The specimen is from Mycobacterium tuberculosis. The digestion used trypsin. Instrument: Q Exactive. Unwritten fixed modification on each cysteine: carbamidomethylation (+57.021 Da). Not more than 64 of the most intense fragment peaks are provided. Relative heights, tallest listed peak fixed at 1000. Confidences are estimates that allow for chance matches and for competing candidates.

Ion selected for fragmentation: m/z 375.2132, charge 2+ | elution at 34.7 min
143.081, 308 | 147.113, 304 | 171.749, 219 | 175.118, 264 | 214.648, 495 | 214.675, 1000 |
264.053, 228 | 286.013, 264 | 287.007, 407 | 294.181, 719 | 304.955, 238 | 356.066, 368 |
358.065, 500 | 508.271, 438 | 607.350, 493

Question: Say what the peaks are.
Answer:
294.181 y2
607.350 y5
508.271 y4
143.081 b2
147.113 y1

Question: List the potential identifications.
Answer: {"AAVDVFK": "99%"}

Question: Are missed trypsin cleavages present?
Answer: Missed cleavages: none.

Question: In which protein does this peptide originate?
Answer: Nucleotide-binding protein Rv0566c (Rv0566c, P9WFK9), residues 61 to 67.